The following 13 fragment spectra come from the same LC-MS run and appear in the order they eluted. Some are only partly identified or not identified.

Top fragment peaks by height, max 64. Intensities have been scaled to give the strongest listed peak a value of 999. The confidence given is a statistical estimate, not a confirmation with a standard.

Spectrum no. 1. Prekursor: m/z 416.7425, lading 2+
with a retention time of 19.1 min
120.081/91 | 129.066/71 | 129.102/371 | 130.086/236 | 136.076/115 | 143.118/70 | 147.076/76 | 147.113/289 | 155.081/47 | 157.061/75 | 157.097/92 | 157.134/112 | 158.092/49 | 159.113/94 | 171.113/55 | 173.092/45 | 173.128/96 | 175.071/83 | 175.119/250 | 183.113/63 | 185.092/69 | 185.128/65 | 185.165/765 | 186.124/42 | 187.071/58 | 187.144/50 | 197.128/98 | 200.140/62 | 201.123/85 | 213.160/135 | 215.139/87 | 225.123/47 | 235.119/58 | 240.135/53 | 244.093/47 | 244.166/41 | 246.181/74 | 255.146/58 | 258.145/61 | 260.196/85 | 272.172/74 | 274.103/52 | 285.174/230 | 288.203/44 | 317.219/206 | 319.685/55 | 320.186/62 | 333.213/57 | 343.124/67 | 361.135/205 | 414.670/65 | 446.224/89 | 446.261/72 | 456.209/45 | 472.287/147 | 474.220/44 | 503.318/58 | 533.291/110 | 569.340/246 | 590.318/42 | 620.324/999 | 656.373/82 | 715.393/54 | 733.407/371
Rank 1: VLSSEGIK
Estimated confidence: 99%
Chemical formula: C36H65N9O13
Theoretical neutral mass: 831.4702 Da
Precursor error: +0.3 ppm
Backbone bonds with an ion: 7 of 7
Neutral mass: 831.470 Da
Fragment assignments: y1-H2O at 129.102 | y1-NH3 at 130.086 | int. GI-CO at 143.118 | int. SS-CO at 147.076 | y1 at 147.113 | int. SS-H2O at 157.061 | int. GI at 171.113 | int. LS-CO at 173.128 | int. SS at 175.071 | int. LS-H2O at 183.113 | a2 at 185.165 | int. EG at 187.071 | int. LS at 201.123 | b2 at 213.160 | y5-H2O++ at 258.145 | y2 at 260.196 | int. SEG at 274.103 | y3 at 317.219 | int. SSEG at 361.135 | y4 at 446.261 | y5 at 533.291 | y6 at 620.324 | y7-H2O at 715.393 | y7 at 733.407

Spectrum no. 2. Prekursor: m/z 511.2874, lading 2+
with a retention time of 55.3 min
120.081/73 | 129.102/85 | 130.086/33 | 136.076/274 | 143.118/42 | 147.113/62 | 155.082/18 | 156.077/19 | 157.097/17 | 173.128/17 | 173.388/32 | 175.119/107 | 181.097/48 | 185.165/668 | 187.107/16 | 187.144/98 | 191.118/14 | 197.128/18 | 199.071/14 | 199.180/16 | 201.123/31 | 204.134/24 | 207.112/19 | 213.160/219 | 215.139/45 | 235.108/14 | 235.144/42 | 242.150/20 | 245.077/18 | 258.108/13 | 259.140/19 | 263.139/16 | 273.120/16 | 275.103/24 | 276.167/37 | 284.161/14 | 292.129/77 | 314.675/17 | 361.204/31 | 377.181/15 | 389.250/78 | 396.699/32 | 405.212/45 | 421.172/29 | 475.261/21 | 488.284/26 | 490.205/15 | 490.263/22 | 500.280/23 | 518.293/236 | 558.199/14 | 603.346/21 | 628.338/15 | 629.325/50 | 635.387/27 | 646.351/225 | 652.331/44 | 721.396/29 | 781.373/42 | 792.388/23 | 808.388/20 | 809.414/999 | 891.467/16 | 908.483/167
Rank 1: IVYQELTR
Estimated confidence: 99%
Chemical formula: C46H76N12O14
Theoretical neutral mass: 1020.5604 Da
Precursor error: -0.1 ppm
Backbone bonds with an ion: 7 of 7
Neutral mass: 1020.560 Da
Fragment assignments: imm. Y at 136.076 | y1 at 175.119 | a2 at 185.165 | int. LT-CO at 187.144 | int. LT-H2O at 197.128 | b2 at 213.160 | int. LT at 215.139 | int. VY-CO at 235.144 | int. QE at 258.108 | y2-NH3 at 259.140 | int. VY at 263.139 | y2 at 276.167 | int. YQ at 292.129 | y5-H2O++ at 314.675 | y3 at 389.250 | y6-NH3++ at 396.699 | y6++ at 405.212 | int. YQE at 421.172 | y4-H2O at 500.280 | y4 at 518.293 | y5-H2O at 628.338 | y5-NH3 at 629.325 | y5 at 646.351 | y6-NH3 at 792.388 | y6 at 809.414 | y7 at 908.483

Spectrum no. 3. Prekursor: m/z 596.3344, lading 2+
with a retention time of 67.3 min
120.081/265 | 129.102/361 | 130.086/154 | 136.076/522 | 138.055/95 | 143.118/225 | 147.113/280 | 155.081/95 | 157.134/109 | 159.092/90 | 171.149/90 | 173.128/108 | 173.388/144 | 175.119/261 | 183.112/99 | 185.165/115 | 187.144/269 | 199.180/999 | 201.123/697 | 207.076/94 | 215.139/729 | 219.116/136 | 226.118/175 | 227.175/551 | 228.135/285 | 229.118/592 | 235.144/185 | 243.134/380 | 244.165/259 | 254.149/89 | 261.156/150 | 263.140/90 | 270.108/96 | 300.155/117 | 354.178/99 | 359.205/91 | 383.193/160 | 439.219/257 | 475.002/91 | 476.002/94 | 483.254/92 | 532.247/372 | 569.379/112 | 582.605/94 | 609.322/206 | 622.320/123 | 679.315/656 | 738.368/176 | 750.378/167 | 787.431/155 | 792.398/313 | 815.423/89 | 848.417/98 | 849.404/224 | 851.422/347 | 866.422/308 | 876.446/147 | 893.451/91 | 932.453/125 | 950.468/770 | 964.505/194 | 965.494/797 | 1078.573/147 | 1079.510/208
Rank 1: ILVQEGIYEK
Estimated confidence: 98%
Chemical formula: C55H90N12O17
Theoretical neutral mass: 1190.6547 Da
Precursor error: -0.4 ppm
Backbone bonds with an ion: 7 of 9
Neutral mass: 1190.654 Da
Fragment assignments: y1-H2O at 129.102 | y1-NH3 at 130.086 | imm. Y at 136.076 | y1 at 147.113 | a2 at 199.180 | b2 at 227.175 | int. EGI at 300.155 | y3 at 439.219 | y8++ at 483.254 | y5 at 609.322 | y6 at 738.368 | y7-H2O at 848.417 | y7-NH3 at 849.404 | y7 at 866.422 | y8 at 965.494 | y9 at 1078.573

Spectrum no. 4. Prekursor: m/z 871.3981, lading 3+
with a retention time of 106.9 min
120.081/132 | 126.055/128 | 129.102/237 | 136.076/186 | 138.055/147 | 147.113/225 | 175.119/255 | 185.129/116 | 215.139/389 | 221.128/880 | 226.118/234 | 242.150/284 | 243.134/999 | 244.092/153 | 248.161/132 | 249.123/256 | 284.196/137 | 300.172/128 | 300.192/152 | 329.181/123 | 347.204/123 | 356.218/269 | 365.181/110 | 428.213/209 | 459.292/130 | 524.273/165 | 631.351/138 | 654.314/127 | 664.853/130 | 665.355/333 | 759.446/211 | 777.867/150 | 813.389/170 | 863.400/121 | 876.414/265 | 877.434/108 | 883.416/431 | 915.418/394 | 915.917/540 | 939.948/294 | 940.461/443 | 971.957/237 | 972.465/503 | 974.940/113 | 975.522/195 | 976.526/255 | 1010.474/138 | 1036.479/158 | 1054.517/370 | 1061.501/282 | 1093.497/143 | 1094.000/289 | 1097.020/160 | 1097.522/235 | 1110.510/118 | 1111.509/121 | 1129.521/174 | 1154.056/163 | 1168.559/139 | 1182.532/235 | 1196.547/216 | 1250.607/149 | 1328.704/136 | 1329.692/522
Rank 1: no confident match
Neutral mass: 2611.172 Da

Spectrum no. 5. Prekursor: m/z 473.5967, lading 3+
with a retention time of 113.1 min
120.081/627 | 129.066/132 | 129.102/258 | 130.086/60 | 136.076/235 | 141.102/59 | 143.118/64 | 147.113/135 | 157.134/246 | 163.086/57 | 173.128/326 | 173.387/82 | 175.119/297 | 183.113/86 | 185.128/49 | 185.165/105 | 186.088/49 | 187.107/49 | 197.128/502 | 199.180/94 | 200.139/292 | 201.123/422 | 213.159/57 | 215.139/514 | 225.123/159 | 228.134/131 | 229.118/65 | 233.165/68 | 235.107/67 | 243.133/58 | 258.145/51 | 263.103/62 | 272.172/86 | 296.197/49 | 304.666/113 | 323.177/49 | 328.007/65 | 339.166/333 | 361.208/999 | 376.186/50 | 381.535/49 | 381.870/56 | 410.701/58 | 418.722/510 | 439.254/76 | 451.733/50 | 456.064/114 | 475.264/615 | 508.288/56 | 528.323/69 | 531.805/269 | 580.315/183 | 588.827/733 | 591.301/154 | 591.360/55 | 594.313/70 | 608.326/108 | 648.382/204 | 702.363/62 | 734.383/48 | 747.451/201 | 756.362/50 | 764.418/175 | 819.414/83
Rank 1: unassigned
Neutral mass: 1417.768 Da

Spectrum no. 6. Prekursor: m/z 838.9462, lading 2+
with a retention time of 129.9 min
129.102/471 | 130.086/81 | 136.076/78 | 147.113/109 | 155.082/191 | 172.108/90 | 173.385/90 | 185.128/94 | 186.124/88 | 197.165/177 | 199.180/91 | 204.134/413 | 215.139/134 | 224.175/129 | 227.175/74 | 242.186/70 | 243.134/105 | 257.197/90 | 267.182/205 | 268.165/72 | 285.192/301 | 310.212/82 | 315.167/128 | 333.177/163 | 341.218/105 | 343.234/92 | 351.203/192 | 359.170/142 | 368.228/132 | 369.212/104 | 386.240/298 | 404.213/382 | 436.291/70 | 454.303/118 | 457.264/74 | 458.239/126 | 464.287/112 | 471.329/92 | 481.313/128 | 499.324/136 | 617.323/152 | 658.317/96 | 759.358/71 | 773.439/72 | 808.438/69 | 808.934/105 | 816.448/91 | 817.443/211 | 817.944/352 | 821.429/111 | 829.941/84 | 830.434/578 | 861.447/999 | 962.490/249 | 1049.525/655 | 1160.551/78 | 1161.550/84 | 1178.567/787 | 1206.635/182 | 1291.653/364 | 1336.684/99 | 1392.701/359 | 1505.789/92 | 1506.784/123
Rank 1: unassigned
Neutral mass: 1675.878 Da

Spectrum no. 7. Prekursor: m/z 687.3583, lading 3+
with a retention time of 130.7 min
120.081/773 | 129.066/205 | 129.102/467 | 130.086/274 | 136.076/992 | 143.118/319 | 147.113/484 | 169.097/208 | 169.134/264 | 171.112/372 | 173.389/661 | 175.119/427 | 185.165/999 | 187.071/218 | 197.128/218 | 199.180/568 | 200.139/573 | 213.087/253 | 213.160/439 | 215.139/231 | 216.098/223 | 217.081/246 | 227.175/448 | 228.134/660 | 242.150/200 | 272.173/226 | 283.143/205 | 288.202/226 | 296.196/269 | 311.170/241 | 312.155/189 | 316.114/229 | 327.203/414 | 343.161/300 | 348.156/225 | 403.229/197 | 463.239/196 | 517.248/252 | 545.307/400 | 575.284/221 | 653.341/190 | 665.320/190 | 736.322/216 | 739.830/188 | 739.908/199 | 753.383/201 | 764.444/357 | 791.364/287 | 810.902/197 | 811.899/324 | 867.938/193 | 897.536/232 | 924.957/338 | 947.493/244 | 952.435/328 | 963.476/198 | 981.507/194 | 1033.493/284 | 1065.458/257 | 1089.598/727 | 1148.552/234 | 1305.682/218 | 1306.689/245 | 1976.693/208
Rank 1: not identified
Neutral mass: 2059.053 Da

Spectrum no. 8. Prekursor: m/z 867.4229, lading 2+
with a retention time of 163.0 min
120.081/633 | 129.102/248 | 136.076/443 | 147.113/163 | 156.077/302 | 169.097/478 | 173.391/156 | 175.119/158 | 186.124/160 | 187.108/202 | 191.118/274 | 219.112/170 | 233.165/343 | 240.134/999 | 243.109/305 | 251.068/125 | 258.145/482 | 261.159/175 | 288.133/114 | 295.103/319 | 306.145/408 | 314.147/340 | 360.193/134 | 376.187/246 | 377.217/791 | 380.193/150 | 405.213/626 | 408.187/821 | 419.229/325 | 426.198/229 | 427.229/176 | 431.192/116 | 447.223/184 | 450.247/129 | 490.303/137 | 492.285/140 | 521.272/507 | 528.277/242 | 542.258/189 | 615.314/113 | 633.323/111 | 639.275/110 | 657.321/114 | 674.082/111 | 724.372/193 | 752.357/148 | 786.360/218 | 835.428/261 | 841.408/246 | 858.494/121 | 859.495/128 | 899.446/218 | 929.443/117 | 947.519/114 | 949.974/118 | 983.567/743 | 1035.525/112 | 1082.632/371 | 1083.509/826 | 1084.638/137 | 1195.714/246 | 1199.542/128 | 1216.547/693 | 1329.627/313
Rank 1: unidentified
Neutral mass: 1732.831 Da

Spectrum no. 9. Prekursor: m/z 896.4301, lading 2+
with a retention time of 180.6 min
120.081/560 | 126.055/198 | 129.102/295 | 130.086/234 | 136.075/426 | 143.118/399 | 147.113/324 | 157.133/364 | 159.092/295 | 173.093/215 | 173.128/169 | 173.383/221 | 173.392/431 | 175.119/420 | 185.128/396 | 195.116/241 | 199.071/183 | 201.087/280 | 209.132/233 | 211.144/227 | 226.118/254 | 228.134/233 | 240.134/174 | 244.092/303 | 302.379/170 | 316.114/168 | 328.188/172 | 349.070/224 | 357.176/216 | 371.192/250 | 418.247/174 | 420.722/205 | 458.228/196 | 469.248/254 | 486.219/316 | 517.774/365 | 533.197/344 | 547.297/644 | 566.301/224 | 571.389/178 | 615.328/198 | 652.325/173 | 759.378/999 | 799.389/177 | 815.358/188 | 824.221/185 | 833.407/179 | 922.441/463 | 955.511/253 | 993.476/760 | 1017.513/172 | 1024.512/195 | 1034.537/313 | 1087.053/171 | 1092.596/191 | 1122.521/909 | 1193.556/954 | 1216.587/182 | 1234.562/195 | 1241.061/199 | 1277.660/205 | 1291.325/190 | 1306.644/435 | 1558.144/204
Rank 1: none found
Neutral mass: 1790.846 Da

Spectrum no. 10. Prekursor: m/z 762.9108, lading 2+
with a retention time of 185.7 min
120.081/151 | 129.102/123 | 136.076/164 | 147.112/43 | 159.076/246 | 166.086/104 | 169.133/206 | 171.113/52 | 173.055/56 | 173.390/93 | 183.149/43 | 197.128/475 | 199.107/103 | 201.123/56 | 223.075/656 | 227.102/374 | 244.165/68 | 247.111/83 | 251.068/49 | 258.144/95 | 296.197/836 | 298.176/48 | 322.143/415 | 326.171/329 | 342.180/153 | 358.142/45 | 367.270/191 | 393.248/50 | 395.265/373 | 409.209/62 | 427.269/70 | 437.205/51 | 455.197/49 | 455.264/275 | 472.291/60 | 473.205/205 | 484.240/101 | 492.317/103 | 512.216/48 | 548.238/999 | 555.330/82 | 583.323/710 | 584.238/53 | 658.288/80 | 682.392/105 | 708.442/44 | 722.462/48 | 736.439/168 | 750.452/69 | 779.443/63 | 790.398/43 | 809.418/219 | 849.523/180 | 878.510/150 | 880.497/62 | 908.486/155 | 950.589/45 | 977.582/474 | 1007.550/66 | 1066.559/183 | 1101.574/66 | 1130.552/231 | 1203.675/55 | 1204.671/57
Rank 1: unidentified
Neutral mass: 1523.807 Da

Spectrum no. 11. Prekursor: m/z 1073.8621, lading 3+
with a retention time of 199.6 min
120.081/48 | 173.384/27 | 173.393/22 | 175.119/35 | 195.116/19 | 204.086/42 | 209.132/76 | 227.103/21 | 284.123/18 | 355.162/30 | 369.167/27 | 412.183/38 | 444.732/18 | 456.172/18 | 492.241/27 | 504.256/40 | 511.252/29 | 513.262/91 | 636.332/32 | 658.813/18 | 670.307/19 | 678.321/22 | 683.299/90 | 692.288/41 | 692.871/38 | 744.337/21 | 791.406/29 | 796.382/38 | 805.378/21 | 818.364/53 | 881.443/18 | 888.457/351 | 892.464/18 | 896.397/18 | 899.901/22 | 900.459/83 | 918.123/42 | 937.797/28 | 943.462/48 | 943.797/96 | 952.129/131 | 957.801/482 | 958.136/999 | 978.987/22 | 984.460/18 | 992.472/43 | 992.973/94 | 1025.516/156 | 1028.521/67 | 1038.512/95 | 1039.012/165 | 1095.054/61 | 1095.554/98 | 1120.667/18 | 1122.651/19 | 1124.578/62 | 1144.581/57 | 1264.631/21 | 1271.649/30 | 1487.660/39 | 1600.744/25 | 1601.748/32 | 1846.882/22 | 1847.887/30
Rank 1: unassigned
Neutral mass: 3218.564 Da

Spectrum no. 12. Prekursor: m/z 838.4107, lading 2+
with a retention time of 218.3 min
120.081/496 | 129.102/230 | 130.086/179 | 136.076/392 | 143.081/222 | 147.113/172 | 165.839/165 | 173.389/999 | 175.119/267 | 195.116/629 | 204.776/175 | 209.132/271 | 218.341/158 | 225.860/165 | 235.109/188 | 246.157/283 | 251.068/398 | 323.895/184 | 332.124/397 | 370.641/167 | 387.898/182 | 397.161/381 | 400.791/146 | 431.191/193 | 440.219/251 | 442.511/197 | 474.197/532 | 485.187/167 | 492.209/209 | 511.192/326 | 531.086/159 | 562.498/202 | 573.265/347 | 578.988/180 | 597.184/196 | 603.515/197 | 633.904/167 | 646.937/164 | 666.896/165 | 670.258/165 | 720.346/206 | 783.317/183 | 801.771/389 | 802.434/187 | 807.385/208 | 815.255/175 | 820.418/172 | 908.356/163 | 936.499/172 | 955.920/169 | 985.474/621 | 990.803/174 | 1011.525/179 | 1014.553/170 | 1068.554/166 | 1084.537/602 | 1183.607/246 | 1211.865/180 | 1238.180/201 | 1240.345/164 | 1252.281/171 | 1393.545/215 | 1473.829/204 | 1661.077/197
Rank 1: no peptide assigned
Neutral mass: 1674.807 Da

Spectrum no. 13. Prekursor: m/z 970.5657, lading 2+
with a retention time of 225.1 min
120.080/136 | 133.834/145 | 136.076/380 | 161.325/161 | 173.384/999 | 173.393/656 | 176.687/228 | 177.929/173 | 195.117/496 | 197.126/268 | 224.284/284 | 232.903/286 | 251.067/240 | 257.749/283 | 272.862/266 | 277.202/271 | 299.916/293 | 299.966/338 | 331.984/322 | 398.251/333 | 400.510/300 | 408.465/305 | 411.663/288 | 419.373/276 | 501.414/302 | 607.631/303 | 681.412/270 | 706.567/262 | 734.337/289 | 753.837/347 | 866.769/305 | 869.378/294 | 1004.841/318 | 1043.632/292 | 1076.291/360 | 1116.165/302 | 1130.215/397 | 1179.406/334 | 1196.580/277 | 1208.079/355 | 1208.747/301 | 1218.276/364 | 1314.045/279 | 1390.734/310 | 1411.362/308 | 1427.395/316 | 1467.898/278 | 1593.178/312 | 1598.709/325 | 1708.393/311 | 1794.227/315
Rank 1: unknown
Neutral mass: 1939.117 Da

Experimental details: Fecal microbes isolated by differential centrifugation; triflic acid protein extraction, reduction, alkylation, trypsin digestion (or FP-probe streptavidin enrichment); C18 desalting; 4 h nano C18 gradient; Orbitrap Fusion DDA, MS1 120K, MS2 30K. Sample details: organism: human gut microbiota; material: fecal microbes (stool). Proteolytic enzyme: trypsin. MS/MS on Orbitrap Fusion, fragmentation by HCD.